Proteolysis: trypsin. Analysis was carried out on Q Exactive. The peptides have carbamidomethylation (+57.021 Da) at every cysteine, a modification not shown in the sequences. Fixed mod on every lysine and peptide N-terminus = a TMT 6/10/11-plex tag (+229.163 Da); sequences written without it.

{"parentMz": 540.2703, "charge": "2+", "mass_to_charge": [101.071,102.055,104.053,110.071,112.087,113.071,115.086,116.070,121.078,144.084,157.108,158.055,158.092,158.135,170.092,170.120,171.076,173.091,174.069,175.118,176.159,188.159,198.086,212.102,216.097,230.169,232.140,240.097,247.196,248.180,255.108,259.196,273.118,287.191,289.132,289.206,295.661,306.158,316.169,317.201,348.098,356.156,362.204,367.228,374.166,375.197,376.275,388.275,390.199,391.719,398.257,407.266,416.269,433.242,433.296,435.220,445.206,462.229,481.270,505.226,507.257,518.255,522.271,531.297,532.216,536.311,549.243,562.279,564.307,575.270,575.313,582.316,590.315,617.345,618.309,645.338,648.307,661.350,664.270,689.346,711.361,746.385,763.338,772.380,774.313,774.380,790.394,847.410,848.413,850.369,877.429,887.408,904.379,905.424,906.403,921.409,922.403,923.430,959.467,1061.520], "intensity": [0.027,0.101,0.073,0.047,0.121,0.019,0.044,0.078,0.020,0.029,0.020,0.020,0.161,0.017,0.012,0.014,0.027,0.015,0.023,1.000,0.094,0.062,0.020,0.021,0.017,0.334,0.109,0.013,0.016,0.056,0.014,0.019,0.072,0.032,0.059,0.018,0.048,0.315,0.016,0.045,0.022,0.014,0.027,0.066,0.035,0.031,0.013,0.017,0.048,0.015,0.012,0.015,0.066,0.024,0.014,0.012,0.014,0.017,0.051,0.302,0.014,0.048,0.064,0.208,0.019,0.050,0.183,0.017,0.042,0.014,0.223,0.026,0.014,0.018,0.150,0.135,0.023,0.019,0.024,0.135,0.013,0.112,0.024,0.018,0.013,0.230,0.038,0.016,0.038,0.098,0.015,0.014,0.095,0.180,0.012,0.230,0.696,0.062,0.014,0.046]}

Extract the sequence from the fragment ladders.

The neutral mass is 1078.526 Da for the 2+ precursor at m/z 540.2703.

Series: y; read from: C-terminus; start: water plus a proton (19.018):
y1 175.118: +156.100 = R
y2 306.158: +131.040 = M
y4 549.243: +243.085 = a gap that may be D + Q, or E + N, or G + W (this step gives no order)
y5 664.270: +115.027 = D
y6 763.338: +99.068 = V
Taking the last y ion from MH+ leaves 316.20 = S with the terminal +229.16

Beginning at a proton (1.007), read the b ions from the N-terminus:
b1 317.201: +316.194 = S with the terminal +229.16
b2 416.269: +99.068 = V
b3 531.297: +115.028 = D
b4 645.338: +114.041 = N
b5 774.380: +129.042 = E
b6 905.424: +131.044 = M
From the last b ion up to MH+ less water: 156.10 = R

The match is SVDNEMR (calculated mass 1078.528 Da).

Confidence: 0.98
Peak annotations:
| m/z | ion |
|---|---|
| 175.118 | y1 |
| 230.169 | whole tag |
| 306.158 | y2 |
| 774.380 | b5 |
| 531.297 | b3 |
| 549.243 | y4 |
| 905.424 | b6 |
| 158.092 | y1-NH3 |
| 645.338 | b4 |
| 112.087 | R-NH3 immonium |
| 746.385 | a5 |
| 102.055 | E immonium |
| 104.053 | M immonium |
| 416.269 | b2 |
| 289.132 | y2-NH3 |
| 317.201 | b1 |
| 763.338 | y6 |
| 664.270 | y5 |
| 157.108 | y1-H2O |
| 532.216 | y4-NH3 |
| 289.206 | a1 |
| 617.345 | a4 |
| 388.275 | a2 |
| 877.429 | a6 |
| 887.408 | b6-H2O |
| 398.257 | b2-H2O |